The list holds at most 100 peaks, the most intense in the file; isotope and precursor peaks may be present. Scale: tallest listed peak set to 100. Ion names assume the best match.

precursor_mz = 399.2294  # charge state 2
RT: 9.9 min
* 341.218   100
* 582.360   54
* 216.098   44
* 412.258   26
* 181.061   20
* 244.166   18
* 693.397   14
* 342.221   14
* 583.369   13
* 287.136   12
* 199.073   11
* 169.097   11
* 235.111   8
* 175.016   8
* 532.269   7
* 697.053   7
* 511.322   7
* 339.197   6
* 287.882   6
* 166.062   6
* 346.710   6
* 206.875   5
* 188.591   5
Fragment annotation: 169.097 internal-AP, 199.073 b2-17, 216.098 b2, 244.166 y2, 287.136 b3, 341.218 y3, 342.221 y3 M+1, 412.258 y4, 511.322 y5, 582.360 y6, 583.369 y6 M+1, 693.397 y7-17
Suggested sequence: SQAVAPPK
Confidence: 0.99
Could also be: nothing close
Modified residues: none

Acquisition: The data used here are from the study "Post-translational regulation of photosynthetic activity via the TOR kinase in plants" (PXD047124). The sample was taken from Nicotiana benthamiana. Digestion of the proteins employed trypsin. Mass spectrometer: Q Exactive. Fragmentation method: HCD.